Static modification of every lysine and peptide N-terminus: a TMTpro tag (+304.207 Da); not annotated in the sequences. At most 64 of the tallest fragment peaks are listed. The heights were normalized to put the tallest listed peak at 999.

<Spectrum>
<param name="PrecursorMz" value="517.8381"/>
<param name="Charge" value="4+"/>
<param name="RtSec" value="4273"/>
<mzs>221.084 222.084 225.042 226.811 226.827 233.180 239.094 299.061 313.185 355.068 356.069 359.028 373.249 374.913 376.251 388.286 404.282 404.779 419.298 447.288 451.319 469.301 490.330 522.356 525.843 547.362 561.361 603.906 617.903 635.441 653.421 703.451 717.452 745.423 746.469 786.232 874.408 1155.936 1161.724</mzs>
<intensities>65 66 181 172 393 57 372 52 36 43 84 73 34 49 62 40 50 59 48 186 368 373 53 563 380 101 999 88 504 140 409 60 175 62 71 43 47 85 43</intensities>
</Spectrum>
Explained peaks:
- y1, 451.319
- y2, 522.356
- y3, 635.441
- b1, 376.251
- b2^2, 404.779
- b3^2, 469.301
- b4^2, 525.843
- b5^2, 561.361
- b6^2, 617.903
- b7^2, 653.421
- b8^2, 717.452
- y4-NH3, 746.469
- int. LAQ, 313.185
Leading candidate: AKELALAQIAK [almost certain, 99%]
Modified residues: only the fixed ones
Calculated monoisotopic mass: 2067.3237 Da
Intensity explained: 62%
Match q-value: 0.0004
Species: Bdellovibrio bacteriovorus
Precursor neutral mass: 2067.323 Da
Stretches of unproven order: none

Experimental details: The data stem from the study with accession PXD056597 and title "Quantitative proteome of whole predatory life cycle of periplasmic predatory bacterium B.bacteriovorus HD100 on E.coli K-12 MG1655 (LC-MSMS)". The biological material was derived from Bdellovibrio bacteriovorus HD100. Sample details: strain: HD100 and K-12 MG1655; material: cell pellet; genotype: wild type; medium: Ca/HEPES buffer. enzyme=trypsin. Instrument of acquisition: Orbitrap Fusion Lumos.